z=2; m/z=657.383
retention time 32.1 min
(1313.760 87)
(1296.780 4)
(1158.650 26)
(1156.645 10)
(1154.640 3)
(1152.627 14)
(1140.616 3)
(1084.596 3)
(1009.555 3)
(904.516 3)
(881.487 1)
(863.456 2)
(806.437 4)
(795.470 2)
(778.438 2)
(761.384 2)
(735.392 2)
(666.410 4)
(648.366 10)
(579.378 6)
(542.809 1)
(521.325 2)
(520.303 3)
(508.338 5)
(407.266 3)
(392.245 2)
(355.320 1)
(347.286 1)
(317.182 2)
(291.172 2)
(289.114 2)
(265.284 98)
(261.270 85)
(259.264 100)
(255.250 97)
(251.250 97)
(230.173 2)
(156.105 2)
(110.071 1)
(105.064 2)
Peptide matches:
  (+304.21)-SQQSAGK(+304.21), probability 0.90
Elemental formula: C43[13C]14H98N12[15N]4O18
Monoisotopic mass: 1312.7596 Da
Cleavages seen: 6 of 6
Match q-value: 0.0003
Measured neutral mass: 1312.751 Da
Stretches of unproven order: none
Ions assigned: 508.338 is y2; 579.378 is y3; 666.410 is y4; 392.245 is b1; 520.303 is b2; 648.366 is b3; 735.392 is b4; 806.437 is b5; 863.456 is b6; 904.516 is y6-H2O; 778.438 is a5; 1313.760 is precursor

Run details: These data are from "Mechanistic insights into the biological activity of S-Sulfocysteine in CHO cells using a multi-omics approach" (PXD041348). The origin of the sample is Cricetulus griseus. Peptides were generated by digestion with trypsin. Data acquired on timsTOF Pro.